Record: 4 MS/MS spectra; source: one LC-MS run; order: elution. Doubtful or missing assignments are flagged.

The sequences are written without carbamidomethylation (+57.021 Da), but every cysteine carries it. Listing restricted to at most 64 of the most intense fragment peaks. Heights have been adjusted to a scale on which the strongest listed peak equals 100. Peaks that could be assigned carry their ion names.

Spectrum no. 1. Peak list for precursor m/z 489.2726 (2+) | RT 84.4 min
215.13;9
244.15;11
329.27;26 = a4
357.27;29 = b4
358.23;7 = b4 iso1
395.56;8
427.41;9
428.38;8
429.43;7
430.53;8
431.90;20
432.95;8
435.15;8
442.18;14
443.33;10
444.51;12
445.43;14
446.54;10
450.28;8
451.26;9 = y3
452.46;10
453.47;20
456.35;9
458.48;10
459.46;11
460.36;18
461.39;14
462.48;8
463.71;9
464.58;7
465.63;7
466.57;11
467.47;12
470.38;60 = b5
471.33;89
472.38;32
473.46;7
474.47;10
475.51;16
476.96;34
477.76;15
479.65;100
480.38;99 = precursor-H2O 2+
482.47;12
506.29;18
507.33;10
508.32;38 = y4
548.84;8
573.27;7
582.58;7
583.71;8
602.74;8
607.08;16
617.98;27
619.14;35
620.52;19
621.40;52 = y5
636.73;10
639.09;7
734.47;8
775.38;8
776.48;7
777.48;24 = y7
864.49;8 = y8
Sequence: ISGVIGP(+15.99)YR 0.65
Neutral mass: 976.531 Da

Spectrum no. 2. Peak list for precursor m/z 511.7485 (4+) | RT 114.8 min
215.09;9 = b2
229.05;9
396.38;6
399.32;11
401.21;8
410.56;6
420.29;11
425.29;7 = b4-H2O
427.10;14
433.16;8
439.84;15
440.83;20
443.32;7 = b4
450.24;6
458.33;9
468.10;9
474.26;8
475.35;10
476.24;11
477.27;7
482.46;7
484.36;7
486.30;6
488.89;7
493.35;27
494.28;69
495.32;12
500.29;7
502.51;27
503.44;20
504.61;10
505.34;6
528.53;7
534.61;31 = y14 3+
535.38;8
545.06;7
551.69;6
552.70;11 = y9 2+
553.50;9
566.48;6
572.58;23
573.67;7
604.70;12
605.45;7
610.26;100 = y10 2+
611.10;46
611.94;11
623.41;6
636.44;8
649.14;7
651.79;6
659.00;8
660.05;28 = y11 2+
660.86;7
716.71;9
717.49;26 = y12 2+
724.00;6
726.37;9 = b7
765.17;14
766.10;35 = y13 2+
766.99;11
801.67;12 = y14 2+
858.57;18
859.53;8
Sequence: VDIDAPDVDVH(+15.99)GPDWHLK 0.30; VDIDAPDVDVHGPDW(+15.99)HLK 0.15; VDIDAPDVDVHGP(+15.99)DWHLK 0.15; VDIDAPDVDVHGPDWH(+15.99)LK 0.10
The peaks do not settle the modification site.
Neutral mass: 2042.965 Da

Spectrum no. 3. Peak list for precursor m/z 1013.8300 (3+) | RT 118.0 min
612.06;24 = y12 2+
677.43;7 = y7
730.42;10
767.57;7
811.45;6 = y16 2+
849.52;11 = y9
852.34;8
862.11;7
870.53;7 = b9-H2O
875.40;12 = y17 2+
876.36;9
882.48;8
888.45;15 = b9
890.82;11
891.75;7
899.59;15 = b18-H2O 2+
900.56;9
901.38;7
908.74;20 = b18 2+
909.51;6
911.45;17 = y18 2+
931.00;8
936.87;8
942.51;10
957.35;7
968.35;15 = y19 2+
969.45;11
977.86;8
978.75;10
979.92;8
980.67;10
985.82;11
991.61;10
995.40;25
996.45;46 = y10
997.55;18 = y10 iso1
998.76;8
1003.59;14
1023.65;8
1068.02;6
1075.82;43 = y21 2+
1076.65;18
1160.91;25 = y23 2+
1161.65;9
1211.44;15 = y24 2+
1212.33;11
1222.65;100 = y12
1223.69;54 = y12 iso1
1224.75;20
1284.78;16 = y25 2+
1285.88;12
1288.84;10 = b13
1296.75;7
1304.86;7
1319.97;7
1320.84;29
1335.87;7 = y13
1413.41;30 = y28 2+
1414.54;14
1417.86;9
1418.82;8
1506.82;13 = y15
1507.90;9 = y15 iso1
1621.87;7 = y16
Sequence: VLGEAM(+15.99)TGISQNAKN(+0.98)GNLPEFGDAISTASK picked at isotope +2 0.60; VLGEAM(+15.99)TGISQNAKNGN(+0.98)LPEFGDAISTASK picked at isotope +2 0.10
Neutral mass: 3038.468 Da (M+2 peak)

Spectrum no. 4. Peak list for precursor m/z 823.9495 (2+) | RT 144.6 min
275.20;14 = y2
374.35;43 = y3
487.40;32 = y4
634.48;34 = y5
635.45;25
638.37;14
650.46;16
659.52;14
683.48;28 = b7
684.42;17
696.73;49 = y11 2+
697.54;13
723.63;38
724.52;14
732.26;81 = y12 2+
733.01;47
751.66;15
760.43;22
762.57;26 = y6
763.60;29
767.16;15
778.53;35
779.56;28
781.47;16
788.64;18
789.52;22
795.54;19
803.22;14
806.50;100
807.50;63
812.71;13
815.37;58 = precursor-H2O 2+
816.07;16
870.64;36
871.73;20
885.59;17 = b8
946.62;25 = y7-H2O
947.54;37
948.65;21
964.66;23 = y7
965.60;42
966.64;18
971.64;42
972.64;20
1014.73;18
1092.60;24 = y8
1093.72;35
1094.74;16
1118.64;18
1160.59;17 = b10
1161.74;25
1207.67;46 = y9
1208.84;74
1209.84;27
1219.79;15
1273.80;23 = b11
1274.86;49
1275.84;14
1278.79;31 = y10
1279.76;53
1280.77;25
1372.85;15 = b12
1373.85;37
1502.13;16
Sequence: LAALADQW(+15.99)QFLVQK 0.90
Molecular formula: C77H119N19O21
Neutral mass: 1645.884 Da

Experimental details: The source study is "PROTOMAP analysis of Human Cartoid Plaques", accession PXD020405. The sample derives from Homo sapiens. Recorded for this sample: material: carotid atherosclerotic plaque tissue; clinical group: carotid atherosclerosis; method: SDS-PAGE in-gel tryptic digest, label-free LC-MS/MS; fraction: gel band 1. The protein sample was treated with trypsin for digestion. Fragmentation technique: CID. Expect fragment mass errors of up to 0.5 m/z.